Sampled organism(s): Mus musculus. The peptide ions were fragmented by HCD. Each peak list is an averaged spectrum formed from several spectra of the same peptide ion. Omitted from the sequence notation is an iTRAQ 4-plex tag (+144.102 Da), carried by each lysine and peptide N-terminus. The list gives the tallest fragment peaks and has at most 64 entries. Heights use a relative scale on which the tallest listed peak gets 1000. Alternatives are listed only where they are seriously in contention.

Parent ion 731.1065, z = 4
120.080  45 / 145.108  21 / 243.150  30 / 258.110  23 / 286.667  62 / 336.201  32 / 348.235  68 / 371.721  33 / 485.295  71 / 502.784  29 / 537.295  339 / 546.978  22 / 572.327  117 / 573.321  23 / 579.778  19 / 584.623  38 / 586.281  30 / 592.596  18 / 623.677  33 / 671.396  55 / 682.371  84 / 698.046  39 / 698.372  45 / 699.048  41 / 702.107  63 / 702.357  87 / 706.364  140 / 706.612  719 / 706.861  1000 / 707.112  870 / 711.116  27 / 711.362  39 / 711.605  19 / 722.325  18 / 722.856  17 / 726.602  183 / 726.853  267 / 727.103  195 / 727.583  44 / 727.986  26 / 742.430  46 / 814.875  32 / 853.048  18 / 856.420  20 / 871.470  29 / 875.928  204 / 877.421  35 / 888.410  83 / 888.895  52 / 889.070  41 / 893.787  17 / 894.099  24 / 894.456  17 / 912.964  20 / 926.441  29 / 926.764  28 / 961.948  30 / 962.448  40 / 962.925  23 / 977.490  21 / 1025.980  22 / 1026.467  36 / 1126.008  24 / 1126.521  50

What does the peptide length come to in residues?
Peptide length = 23 residues.

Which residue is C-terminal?
Lysine, symbol K.

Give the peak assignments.
120.080 is Imm-F; 145.108 is cleaved tag; 243.150 is y3++; 258.110 is internal QE; 286.667 is y4++; 336.201 is y5++; 348.235 is y2+; 371.721 is y6++; 485.295 is y3+; 502.784 is b7++; 537.295 is b8-H3PO4++; 572.327 is y4+; 573.321 is y4+ iso1; 586.281 is b8++; 671.396 is y5+; 706.612 is precursor-H3PO4++++; 706.861 is precursor-H3PO4++++ iso1; 707.112 is precursor-H3PO4++++ iso2; 726.602 is precursor-H2O++++; 726.853 is precursor-NH3++++; 727.103 is precursor-NH3++++ iso1; 742.430 is y6+; 814.875 is b13++; 871.470 is y7+; 875.928 is y15++; 888.410 is b14++; 912.964 is b15-H3PO4++; 961.948 is b15++; 962.448 is b15++ iso1; 1025.980 is b16++; 1026.467 is b16++ iso1; 1126.008 is b18++; 1126.521 is b18++ iso1

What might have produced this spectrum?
{"INSSGKES[Phospho]PGSSEFFQEAVSHGK": "90%"}

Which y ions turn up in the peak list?
y2, y3, y4, y5, y6, y7 and y15.

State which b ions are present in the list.
b7, b8, b13, b14, b15, b16 and b18.